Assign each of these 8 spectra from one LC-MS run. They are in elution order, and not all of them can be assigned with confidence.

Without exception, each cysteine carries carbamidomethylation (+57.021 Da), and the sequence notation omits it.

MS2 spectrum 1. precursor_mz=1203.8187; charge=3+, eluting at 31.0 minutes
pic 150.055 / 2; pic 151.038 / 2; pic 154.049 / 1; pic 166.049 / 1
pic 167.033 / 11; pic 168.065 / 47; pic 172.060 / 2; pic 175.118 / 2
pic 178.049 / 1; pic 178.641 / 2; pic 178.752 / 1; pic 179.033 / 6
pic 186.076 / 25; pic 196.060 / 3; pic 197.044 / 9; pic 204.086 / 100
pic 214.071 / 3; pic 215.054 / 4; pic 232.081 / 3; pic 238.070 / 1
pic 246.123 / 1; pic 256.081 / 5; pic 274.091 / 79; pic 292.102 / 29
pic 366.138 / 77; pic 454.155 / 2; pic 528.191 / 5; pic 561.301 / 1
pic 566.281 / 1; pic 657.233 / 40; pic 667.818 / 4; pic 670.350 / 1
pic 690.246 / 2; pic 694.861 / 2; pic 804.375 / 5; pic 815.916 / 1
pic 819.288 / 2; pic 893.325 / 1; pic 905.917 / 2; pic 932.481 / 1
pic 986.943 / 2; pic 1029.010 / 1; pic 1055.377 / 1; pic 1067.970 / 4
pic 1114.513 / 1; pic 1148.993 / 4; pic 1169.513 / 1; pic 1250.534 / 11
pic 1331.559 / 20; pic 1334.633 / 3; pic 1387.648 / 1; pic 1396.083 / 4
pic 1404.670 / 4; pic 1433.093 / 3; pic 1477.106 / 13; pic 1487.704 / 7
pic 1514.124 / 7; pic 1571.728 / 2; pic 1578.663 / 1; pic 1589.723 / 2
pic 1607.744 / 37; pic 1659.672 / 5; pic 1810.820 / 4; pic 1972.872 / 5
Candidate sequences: unassigned

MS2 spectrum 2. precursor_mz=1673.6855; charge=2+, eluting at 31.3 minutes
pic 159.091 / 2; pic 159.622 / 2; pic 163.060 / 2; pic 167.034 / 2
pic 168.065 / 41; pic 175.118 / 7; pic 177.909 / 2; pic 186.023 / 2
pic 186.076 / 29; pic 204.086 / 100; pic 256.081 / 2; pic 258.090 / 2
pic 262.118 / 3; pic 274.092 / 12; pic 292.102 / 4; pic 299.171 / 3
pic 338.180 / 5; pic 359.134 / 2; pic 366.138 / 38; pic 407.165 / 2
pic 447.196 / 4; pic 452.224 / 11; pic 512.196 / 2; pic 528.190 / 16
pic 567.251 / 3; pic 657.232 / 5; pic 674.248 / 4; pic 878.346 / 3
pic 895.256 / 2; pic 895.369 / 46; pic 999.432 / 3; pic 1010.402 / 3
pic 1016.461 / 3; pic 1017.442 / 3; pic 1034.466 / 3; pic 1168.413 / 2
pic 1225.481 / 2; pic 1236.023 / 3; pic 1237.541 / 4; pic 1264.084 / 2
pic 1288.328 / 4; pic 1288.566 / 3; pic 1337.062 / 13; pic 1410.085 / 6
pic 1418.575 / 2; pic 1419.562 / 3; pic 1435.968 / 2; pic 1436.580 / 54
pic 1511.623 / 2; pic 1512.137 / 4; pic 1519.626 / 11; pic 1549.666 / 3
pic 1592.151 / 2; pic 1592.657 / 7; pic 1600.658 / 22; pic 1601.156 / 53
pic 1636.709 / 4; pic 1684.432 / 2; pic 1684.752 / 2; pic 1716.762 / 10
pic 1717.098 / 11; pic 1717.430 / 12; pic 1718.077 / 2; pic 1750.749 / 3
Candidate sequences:
#1 NFNASWNSIPNTNDPCADNYR with an N-glycan of about 876 Da, composition not settled (0.90)
Annotated peaks:
HexNAc: 204.086
y12: 1436.580
Y4²⁺ iso1: 1601.156
y7: 895.369
HexNAc-2H2O: 168.065
HexHexNAc: 366.138
HexNAc-H2O: 186.076
Y4²⁺: 1600.658
Hex2HexNAc: 528.190
Y1²⁺: 1337.062
Y3²⁺: 1519.626
y3: 452.224
y1: 175.118
Y1+Fuc²⁺: 1410.085
y2: 338.180
b4: 447.196
Y2+Fuc²⁺ iso1: 1512.137
y14: 1636.709
y12-NH3: 1419.562
b9-NH3: 1017.442
y15: 1750.749
b9: 1034.466
y7-NH3: 878.346
b2: 262.118
y8: 1010.402
y13: 1549.666
y4: 567.251
b9-H2O: 1016.461
HexHexNAcFuc: 512.196
imm. W: 159.091
y12-H2O: 1418.575
y10: 1225.481
Y2+Fuc²⁺: 1511.623
PC internal: 258.090
b3-NH3: 359.134

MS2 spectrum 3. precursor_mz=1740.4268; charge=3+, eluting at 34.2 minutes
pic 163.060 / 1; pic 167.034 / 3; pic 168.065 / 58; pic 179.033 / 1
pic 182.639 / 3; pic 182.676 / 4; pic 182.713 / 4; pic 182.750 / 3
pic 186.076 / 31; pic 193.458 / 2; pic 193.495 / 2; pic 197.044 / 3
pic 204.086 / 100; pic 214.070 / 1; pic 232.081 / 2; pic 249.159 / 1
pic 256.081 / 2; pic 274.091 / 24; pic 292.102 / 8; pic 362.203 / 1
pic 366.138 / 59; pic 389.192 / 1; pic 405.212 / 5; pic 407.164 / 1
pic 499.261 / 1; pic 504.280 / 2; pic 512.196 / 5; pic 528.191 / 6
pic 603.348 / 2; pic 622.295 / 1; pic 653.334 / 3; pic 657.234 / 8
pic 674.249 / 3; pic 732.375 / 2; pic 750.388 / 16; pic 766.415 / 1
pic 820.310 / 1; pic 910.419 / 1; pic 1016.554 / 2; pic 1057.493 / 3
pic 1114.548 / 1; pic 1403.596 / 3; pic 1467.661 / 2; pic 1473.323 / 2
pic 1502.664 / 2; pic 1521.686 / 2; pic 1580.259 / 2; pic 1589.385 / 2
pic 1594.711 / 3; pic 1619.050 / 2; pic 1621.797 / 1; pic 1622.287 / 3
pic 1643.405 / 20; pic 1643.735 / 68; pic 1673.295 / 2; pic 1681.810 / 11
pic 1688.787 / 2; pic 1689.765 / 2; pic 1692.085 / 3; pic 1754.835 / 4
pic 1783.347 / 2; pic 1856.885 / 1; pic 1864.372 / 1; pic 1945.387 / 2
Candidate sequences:
#1 YIQVVYLHNNN[Glycan:HexNAc4Hex5Fuc1NeuAc1]ISVVGSSDFCPPGHNTK (0.90)
Modifications: an N-glycan of composition HexNAc4Hex5Fuc1NeuAc1 on N11 | Chemical formula: C219H340N44O100S | Bond coverage: 13 of 27 | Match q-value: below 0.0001 | Stretches of unproven order: Y1-Q3, L7-H8, N9-V14, G16-D19, P23-G24, N26-K28
Annotated peaks:
HexNAc: 204.086
HexHexNAc: 366.138
HexNAc-2H2O: 168.065
HexNAc-H2O: 186.076
NeuAc-H2O: 274.091
y7: 750.388
Y1²⁺: 1681.810
NeuAc: 292.102
HexHexNAcNeuAc: 657.234
Hex2HexNAc: 528.191
b3: 405.212
HexHexNAcFuc: 512.196
Y1+Fuc²⁺: 1754.835
y13: 1403.596
y6: 653.334
y9: 1057.493
b4: 504.280
Y4²⁺: 1945.387
b5: 603.348
Y2²⁺: 1783.347
Y0²⁺: 1580.259
b8: 1016.554
y14: 1502.664
y7-H2O: 732.375
y8: 910.419
a2: 249.159
y3: 362.203
y4: 499.261
Y3²⁺: 1864.372
b6: 766.415
PPGH internal: 389.192

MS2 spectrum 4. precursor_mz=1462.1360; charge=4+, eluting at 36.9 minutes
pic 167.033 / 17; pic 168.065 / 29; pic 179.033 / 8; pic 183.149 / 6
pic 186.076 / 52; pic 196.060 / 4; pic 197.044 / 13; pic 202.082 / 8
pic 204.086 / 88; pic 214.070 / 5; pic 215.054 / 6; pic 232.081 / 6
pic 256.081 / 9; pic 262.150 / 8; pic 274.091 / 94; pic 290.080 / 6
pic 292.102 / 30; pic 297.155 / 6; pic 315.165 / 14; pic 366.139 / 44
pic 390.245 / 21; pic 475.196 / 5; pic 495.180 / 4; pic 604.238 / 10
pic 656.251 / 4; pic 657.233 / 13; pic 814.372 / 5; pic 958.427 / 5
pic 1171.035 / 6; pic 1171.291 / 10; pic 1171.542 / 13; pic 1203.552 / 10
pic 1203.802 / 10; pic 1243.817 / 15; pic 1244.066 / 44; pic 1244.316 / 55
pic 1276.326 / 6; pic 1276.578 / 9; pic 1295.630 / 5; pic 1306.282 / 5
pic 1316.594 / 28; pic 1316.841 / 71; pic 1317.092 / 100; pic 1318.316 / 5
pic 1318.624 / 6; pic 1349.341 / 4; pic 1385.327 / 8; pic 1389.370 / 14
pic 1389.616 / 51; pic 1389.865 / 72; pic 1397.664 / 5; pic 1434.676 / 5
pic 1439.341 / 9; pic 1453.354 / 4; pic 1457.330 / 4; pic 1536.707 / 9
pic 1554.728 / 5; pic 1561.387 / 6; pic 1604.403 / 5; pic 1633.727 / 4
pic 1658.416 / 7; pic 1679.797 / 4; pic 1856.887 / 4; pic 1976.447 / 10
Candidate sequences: none found

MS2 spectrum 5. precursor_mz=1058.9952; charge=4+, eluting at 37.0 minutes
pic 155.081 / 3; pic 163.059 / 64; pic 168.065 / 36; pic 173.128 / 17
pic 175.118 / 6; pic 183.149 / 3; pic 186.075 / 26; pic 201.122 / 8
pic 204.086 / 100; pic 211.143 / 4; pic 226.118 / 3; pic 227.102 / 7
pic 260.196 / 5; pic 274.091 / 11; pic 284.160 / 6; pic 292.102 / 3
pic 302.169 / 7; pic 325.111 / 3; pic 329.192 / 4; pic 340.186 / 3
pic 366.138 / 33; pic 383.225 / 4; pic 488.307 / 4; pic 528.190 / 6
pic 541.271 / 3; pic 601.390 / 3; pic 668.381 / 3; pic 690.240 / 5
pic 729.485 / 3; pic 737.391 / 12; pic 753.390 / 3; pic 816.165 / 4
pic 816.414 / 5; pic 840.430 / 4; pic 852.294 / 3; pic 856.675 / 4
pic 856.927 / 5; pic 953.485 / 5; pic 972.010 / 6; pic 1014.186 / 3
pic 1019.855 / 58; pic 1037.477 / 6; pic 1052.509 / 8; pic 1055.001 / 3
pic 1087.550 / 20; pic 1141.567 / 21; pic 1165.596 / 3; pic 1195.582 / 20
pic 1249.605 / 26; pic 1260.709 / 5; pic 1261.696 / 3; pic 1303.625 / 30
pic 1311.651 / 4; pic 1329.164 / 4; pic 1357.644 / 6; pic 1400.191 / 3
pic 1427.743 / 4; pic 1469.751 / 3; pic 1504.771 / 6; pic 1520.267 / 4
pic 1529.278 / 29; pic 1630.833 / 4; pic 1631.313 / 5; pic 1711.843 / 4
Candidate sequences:
#1 SITVTLGAHNITEEEDTWQKLEVIK with an N-glycan of about 1378 Da, composition not settled (0.90)
Annotated peaks:
HexNAc: 204.086
Y1³⁺: 1019.855
HexNAc-2H2O: 168.065
HexHexNAc: 366.138
Y1²⁺: 1529.278
HexNAc-H2O: 186.075
Y5³⁺: 1249.605
Y3³⁺: 1141.567
Y2³⁺: 1087.550
Y4³⁺: 1195.582
a2: 173.128
b2: 201.122
b3: 302.169
Hex2HexNAc: 528.190
b3-H2O: 284.160
y2: 260.196
b4-H2O: 383.225
y4: 488.307
Y2²⁺: 1630.833
Y3²⁺: 1711.843
Y0²⁺: 1427.743
y6: 729.485
y5: 601.390

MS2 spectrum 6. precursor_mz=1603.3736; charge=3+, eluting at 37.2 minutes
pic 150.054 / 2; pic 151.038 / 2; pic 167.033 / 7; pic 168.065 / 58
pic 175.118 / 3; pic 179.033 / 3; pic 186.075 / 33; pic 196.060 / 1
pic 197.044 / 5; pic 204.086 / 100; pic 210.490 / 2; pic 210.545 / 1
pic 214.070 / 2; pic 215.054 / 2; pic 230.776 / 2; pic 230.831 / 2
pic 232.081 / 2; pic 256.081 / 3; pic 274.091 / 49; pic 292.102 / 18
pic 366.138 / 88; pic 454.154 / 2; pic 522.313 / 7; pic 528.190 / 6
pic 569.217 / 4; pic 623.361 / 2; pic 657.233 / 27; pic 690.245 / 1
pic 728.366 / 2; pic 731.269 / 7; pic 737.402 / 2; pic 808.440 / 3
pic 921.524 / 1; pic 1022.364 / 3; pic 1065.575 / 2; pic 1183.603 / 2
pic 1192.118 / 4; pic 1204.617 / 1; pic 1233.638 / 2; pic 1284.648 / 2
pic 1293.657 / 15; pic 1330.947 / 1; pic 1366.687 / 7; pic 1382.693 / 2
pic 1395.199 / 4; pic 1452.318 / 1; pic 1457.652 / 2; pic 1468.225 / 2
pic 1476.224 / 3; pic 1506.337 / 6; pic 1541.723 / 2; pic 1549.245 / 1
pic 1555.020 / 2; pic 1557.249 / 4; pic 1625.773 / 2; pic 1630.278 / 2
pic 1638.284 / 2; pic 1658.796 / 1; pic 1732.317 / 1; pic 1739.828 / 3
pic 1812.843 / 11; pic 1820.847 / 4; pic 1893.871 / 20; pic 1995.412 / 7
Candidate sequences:
#1 LGLSFNSISAVDN[Glycan:HexNAc5Hex6Fuc1NeuAc1]GSLANTPHLR (0.90)
Modifications: an N-glycan of composition HexNAc5Hex6Fuc1NeuAc1 on N13 | Chemical formula: C196H319N37O101 | Bond coverage: 8 of 22 | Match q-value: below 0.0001 | Stretches of unproven order: L1-D12, G14-S15, P20-L22
Annotated peaks:
HexNAc: 204.086
HexHexNAc: 366.138
HexNAc-2H2O: 168.065
NeuAc-H2O: 274.091
HexNAc-H2O: 186.075
HexHexNAcNeuAc: 657.233
NeuAc: 292.102
Y1²⁺: 1293.657
Y1+Fuc²⁺: 1366.687
y4: 522.313
Hex2HexNAc: 528.190
Y4²⁺: 1557.249
Y2²⁺: 1395.199
Y0²⁺: 1192.118
Y3²⁺: 1476.224
y7: 808.440
y1: 175.118
Y5²⁺: 1638.284
y10: 1065.575
y5: 623.361
y6: 737.402
Y2+Fuc²⁺: 1468.225
b12: 1204.617
y8: 921.524

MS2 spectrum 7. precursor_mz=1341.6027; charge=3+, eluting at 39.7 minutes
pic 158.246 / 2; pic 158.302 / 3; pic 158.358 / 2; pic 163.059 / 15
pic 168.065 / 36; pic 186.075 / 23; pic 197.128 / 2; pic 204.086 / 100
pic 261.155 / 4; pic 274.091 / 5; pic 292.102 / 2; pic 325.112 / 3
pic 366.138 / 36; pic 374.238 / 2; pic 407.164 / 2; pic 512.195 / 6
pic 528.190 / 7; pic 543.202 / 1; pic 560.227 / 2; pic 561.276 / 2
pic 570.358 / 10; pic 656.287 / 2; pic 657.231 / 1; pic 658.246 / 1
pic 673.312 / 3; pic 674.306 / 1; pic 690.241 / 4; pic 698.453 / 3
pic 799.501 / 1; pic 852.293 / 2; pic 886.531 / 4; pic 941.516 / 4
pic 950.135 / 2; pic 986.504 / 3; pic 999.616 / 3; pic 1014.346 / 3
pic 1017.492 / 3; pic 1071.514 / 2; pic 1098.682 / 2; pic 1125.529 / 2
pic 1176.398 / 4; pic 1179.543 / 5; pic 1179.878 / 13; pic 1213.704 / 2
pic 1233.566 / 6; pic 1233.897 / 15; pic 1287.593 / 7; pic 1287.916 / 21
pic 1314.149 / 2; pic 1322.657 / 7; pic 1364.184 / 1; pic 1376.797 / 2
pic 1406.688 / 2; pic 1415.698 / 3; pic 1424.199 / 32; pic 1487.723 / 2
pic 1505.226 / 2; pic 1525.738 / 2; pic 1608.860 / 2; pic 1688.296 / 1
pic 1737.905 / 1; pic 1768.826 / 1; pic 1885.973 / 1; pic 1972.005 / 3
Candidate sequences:
#1 TSQENISFETMYDVLSTKPVLNK, glycosylated (about 1378 Da of glycan, composition uncertain) (0.90)
Annotated peaks:
HexNAc: 204.086
HexNAc-2H2O: 168.065
HexHexNAc: 366.138
Y1²⁺: 1424.199
HexNAc-H2O: 186.075
Y5³⁺ iso1: 1179.878
y5: 570.358
Hex2HexNAc: 528.190
Y0²⁺: 1322.657
Y5³⁺: 1179.543
y8: 886.531
y2: 261.155
Y2³⁺: 1017.492
y17: 1972.005
b6: 673.312
y9: 999.616
y6: 698.453
y17²⁺: 986.504
Y4³⁺: 1125.529
y3: 374.238
Y2²⁺: 1525.738
y10: 1098.682
b6-NH3: 656.287
Y3³⁺: 1071.514
y14: 1608.860
PV internal: 197.128
y11: 1213.704
b5: 560.227
b5-NH3: 543.202
y15: 1737.905
y7: 799.501
Y5²⁺: 1768.826

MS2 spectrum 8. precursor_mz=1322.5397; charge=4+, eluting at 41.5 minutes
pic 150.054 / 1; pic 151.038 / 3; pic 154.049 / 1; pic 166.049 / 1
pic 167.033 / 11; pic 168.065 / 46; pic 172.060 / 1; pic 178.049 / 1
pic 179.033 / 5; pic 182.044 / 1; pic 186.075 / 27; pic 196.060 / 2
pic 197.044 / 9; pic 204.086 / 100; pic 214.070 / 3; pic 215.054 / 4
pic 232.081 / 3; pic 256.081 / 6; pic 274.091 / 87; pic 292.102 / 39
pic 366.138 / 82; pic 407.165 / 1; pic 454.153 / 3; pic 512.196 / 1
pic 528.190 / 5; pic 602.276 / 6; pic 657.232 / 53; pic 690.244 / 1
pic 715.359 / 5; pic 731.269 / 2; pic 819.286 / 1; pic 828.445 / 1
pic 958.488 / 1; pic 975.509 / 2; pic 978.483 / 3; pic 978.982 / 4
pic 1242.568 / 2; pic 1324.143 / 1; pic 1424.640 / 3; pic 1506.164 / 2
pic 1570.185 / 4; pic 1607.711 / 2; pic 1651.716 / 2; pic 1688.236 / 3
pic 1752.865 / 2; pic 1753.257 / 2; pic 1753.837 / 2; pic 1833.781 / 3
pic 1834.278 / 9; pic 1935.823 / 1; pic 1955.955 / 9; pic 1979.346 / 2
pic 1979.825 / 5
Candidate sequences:
#1 YTGN[Glycan:HexNAc6Hex8Fuc1NeuAc3]ASALFILPDQDK (0.90)
Modifications: an N-glycan of composition HexNAc6Hex8Fuc1NeuAc3 on N4 | Chemical formula: C214H340N28O124 | Bond coverage: 4 of 15 | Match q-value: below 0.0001 | Stretches of unproven order: Y1-L8, P12-K16
Annotated peaks:
HexNAc: 204.086
NeuAc-H2O: 274.091
HexHexNAc: 366.138
HexHexNAcNeuAc: 657.232
HexNAc-2H2O: 168.065
NeuAc: 292.102
HexNAc-H2O: 186.075
Y1: 1955.955
y5: 602.276
Hex2HexNAc: 528.190
y6: 715.359
Y1²⁺ iso1: 978.982
Y1²⁺: 978.483
y8: 975.509
Y0: 1752.865
y7: 828.445
HexHexNAcFuc: 512.196
y8-NH3: 958.488

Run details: Tissue samples come in paired C and N pieces from nine donors (G2–G10), possibly cancer and adjacent normal tissue. Plasma and RB samples were processed in triplicate with additional pretreatment variants (SMSC, RPR). Peptides were produced with trypsin as the protease. How were the ions fragmented? By HCD.